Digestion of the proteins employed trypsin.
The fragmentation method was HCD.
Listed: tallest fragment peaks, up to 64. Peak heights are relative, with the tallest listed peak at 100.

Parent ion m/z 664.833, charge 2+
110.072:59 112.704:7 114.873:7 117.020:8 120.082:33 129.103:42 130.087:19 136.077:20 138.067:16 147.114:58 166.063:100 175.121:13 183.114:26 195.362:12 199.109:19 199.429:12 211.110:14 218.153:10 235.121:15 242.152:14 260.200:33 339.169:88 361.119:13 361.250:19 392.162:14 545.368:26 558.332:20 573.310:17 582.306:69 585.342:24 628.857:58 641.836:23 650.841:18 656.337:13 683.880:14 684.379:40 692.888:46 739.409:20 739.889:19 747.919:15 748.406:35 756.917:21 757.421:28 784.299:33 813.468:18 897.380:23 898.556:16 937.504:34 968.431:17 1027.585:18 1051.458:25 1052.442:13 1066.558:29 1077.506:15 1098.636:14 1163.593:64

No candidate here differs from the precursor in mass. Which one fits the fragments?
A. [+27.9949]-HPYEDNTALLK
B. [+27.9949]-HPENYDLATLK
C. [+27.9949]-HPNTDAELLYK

B, i.e. [+27.9949]-HPENYDLATLK. For the b and y ions, the match counts are 8 for A, 12 for B and 5 for C.

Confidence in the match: 0.90
Fragment assignments: y1 +K 147.114 | y2 +L 260.200 | y3 +T 361.250 | y5 +LA 545.368 | y8 +NYD 937.504 | y9 +E 1066.558 | y10 +P 1163.593 | y10 2+ 582.306 | b1 +[+27.9949]-H 166.063 | b3 +PE 392.162 | b6 +NYD 784.299 | b7 +L 897.380 | b8 +A 968.431 | y1-H2O 129.103 | y1-NH3 130.087 | y10-H2O 2+ 573.310 | b9-H2O 1051.458 | b9-NH3 1052.442 | a1 138.067 | a2 235.121 | Imm-H 110.072 | Imm-Y 136.077